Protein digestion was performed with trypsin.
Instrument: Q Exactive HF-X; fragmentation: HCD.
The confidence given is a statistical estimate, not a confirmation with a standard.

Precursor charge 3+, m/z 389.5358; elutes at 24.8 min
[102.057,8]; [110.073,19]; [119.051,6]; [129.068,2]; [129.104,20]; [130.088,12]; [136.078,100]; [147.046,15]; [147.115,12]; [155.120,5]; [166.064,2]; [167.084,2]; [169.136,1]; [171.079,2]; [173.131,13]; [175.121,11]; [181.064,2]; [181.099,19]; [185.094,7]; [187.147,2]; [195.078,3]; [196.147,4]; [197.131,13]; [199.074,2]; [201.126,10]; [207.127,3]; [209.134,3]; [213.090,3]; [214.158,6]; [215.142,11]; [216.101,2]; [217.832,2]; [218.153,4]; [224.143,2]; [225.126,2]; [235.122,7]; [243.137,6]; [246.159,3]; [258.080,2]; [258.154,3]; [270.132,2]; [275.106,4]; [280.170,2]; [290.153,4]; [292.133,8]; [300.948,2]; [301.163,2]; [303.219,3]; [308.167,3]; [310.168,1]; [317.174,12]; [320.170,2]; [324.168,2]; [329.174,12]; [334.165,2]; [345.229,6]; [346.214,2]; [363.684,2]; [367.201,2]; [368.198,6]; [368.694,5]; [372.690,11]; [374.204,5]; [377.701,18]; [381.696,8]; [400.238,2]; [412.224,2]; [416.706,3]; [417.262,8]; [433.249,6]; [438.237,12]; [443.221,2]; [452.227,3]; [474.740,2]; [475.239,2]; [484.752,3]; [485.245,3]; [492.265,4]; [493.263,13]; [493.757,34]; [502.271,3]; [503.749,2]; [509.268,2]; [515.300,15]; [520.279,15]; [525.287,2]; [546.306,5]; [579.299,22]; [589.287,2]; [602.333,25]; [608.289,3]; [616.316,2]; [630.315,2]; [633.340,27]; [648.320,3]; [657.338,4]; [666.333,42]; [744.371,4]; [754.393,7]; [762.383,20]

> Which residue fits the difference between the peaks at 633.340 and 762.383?
The two peaks differ by 129.043; this matches glutamate (E), residue mass 129.043.

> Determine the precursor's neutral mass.
1165.586 Da, from (m/z − 1.00728) × 3.

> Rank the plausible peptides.
YQIESENKR (99%)

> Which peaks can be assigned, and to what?
ion	m/z
y1	175.121
y2	303.219
y3	417.262
y3++	209.134
y4	546.306
y5	633.340
y5++	317.174
y6	762.383
y6++	381.696
y7++	438.237
y8++	502.271
b2	292.133
y3-NH3	400.238
y5-NH3	616.316
y5-H2O++	308.167
y6-H2O	744.371
y6-H2O++	372.690
y8-H2O++	493.263
y8-NH3++	493.757
b2-NH3	275.106
immonium E	102.057
immonium Y	136.078
Likely interfering peptide: ISSM[Oxidation]VAR/2 at m/z 390.21, with b2 201.126, y2 246.159, y3 345.229, y4 492.265, y5 579.299, y6 666.333